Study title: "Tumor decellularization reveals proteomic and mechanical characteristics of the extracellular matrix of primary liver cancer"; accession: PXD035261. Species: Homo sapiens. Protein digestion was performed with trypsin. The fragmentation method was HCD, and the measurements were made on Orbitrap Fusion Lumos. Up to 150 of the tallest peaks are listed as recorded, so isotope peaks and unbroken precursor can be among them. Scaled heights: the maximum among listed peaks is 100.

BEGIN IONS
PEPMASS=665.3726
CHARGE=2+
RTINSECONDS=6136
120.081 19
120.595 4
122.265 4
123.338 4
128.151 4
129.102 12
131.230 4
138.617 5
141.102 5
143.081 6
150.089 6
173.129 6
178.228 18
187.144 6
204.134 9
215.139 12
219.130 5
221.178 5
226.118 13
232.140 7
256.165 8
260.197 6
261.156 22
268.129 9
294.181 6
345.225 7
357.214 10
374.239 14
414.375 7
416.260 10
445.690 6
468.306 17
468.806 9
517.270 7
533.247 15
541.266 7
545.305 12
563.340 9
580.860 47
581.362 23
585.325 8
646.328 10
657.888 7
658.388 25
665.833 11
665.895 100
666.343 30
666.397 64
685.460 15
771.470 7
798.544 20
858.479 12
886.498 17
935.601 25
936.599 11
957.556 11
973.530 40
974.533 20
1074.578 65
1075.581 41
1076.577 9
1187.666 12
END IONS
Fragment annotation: 143.081 = b2, 232.140 = y2, 256.165 = b3, 345.225 = y3, 357.214 = b4, 416.260 = y4, 541.266 = b6-H2O, 545.305 = y5, 585.325 = y11-H2O++, 658.388 = y6, 771.470 = y7, 886.498 = y8, 973.530 = y9, 974.533 = y9 13C, 1074.578 = y10, 1075.581 = y10 13C, 1076.577 = y10 13C2, 1187.666 = y11
First choice: AAITSDILEALGR - 99%
Molecular formula: C57H100N16O20 | Monoisotopic mass: 1328.7300 Da | Mass error: +0.5 ppm | Explained intensity: 32% | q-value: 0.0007 | Protein match: Periostin (POSTN, Q15063) | Protein positions: 253-265 | Cleavage: one end was not made by the enzyme | Order not shown by the fragments: G12-R13